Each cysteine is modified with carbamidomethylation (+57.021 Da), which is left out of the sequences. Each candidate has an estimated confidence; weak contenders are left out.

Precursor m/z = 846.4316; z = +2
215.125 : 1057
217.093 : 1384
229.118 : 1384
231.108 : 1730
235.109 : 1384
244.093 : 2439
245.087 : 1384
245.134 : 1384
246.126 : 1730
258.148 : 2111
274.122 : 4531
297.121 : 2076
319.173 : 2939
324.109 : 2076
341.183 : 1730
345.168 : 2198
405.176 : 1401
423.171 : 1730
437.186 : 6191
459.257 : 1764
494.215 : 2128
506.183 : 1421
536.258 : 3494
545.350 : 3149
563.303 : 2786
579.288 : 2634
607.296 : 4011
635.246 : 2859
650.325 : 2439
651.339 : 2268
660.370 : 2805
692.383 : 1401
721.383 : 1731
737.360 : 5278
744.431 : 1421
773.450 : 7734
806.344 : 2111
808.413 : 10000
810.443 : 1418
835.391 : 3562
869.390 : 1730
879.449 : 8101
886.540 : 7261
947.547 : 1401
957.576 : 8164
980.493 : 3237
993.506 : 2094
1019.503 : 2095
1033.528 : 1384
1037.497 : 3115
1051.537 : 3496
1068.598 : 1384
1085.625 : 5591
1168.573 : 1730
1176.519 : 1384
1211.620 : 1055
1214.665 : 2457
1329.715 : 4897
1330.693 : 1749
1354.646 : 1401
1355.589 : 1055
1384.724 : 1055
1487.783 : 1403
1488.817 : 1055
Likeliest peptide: GFGTDEQAIIDLLGSR
Estimated confidence: confident
Alternative assignments: n/a
Mods: none
Molecular formula: C73H118N20O26
Theoretical neutral mass: 1690.8526 Da
Mass error: -2.3 ppm
Share of listed intensity explained: 30%
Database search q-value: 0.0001
Precursor neutral mass: 1690.849 Da
Residues whose order the peaks leave open: G1-F2, G3-T4, G14-R16
Peak assignments: [(258.148, "int LGS"), (319.173, "y3"), (545.350, "y5"), (660.370, "y6"), (773.450, "y7"), (806.344, "b8"), (886.540, "y8"), (957.576, "y9"), (1068.598, "y10-NH3"), (1085.625, "y10"), (1214.665, "y11"), (1329.715, "y12"), (1487.783, "y14")]

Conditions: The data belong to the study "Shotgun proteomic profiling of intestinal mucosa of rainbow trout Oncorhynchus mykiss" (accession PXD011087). Species of origin: Oncorhynchus mykiss. Recorded for this sample: material: posterior intestinal mucosa; treatment: mock exposure (sterile tryptic soya broth); time: 3 days post exposure; extract: FASP tryptic digest. Proteins were proteolysed with trypsin. The peptides were measured on TripleTOF 5600.